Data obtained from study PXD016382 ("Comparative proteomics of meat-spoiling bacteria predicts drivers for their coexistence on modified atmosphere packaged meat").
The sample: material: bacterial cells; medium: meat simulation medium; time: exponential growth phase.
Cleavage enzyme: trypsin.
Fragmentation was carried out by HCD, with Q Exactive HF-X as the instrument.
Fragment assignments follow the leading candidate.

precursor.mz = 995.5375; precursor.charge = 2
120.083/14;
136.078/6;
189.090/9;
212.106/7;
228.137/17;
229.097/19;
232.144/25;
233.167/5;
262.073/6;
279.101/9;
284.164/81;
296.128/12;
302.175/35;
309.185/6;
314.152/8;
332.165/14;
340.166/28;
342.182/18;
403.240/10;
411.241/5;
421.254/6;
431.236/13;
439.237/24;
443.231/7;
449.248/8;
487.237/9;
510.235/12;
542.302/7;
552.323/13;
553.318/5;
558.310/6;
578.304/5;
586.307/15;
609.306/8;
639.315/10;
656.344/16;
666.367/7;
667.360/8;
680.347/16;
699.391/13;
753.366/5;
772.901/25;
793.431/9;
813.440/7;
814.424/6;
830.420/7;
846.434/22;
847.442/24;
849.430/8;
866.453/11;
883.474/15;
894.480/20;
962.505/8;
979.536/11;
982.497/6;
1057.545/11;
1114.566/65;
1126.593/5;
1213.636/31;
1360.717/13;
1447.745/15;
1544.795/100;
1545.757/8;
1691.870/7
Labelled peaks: 296.128 y2 | 847.442 y7 | 229.097 b2 | 342.182 b3 | 443.231 b4 | 656.344 b6 | 883.474 b8 | 279.101 y2-NH3 | 830.420 y7-NH3 | 639.315 b6-NH3 | 753.366 b7-NH3 | 866.453 b8-NH3 | 979.536 b9-NH3 | 120.083 Imm-F | 136.078 Imm-Y
Sequence: NNITNVNLIFPNQVLNY (0.90)
Calculated mass: 1989.0320 Da
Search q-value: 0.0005
From protein: Uncharacterized protein (CKN69_01015, A0A7Z8D1Q5)
Order not fixed by the main ion series: N5-V6, N7-L8, I9-F10, P11-L15, N16-Y17